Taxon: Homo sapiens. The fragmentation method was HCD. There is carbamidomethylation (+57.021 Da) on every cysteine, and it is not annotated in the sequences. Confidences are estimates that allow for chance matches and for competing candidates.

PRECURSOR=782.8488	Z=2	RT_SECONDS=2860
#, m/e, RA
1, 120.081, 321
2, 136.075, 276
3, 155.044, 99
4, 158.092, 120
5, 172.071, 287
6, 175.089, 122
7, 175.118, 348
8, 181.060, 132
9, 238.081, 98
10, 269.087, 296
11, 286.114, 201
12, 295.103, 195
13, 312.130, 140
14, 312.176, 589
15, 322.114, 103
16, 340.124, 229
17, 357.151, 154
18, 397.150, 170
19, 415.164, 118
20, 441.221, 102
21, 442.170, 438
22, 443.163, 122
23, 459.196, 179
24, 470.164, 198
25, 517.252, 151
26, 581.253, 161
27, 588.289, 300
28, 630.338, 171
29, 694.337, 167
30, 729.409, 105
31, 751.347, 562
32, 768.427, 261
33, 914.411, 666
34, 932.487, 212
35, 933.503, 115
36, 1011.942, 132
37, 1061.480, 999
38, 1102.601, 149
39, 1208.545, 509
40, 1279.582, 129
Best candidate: GNNAFFYYFEHR, almost certain, 99%
Chemical formula: C75H93N19O19
Error: -4.1 ppm
Share of listed intensity explained: 63%
Cleavages seen: 10 of 11
Protein match: Cholinesterase (BCHE, P06276)
Residues: 441-452
Species: Homo sapiens
Precursor neutral mass: 1563.683 Da
Explained peaks: 120.08 -> imm(F) | 136.08 -> imm(Y) | 155.04 -> b2-NH3 | 158.09 -> y1-NH3 | 172.07 -> b2 | 175.12 -> y1 | 269.09 -> b3-NH3 | 286.11 -> b3 | 312.18 -> y2 | 340.12 -> b4-NH3 | 357.15 -> b4 | 441.22 -> y3 | 588.29 -> y4 | 751.35 -> y5 | 914.41 -> y6 | 1061.48 -> y7 | 1208.55 -> y8 | 1279.58 -> y9